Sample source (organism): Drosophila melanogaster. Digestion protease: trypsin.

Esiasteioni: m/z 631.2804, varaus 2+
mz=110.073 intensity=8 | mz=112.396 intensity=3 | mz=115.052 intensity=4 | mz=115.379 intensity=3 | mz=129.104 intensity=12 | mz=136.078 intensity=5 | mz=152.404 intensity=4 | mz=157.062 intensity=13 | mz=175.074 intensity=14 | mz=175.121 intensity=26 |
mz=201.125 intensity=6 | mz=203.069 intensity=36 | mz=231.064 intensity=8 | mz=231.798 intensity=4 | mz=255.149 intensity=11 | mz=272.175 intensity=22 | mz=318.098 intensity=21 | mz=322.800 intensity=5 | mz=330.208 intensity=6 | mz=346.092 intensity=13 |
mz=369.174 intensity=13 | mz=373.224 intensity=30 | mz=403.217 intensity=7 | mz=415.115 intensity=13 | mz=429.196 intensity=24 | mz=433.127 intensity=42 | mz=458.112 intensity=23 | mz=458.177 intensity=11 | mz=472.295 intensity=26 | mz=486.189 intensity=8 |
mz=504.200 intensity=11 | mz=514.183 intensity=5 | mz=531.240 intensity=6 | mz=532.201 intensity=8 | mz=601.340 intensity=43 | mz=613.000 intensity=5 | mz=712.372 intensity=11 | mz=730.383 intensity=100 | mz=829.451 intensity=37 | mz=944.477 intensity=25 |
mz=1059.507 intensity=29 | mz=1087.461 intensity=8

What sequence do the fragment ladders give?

Since the precursor at m/z 631.2804 has charge 2+, its neutral mass is 1260.546 Da.

y series, reading in from the C-terminus, initial value water plus a proton (19.018):
y1 175.121: +156.103 = R
y2 272.175: +97.054 = P
y3 373.224: +101.049 = T
y4 472.295: +99.071 = V
y5 601.340: +129.045 = E
y6 730.383: +129.043 = E
y7 829.451: +99.068 = V
y8 944.477: +115.026 = D
y9 1059.507: +115.030 = D
Gap from the last y ion to MH+: 202.05 = possibly D + S (order not shown)

b series read N-terminus first; origin at a proton (1.007):
b2 203.069: +202.062 = possibly A + M, or C + V, or D + S (order not shown)
b3 318.098: +115.029 = D
b4 433.127: +115.029 = D
b5 532.201: +99.074 = V
b(n) 1087.461: +555.260 = unidentified residues
From: last b ion; to: whole peptide (MH+ - H2O); difference: 156.08 = R

That gives [202.062]DDVEEVTPR; these steps do not settle the rest.

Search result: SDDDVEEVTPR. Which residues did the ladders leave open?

The gap of 202.062 is SD, calculated 202.059.
Calculated mass 1260.547 Da; observed 1260.546 Da.

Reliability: very high
Explained peaks:
175.074 a2
175.121 y1
201.125 int(VT)
203.069 b2
231.064 int(DD)
255.149 y2-NH3
272.175 y2
318.098 b3
346.092 int(DDD)
373.224 y3
415.115 b4-H2O
433.127 b4
472.295 y4
504.200 a5
514.183 b5-H2O
532.201 b5
601.340 y5
712.372 y6-H2O
730.383 y6
829.451 y7
944.477 y8
1059.507 y9
1087.461 b10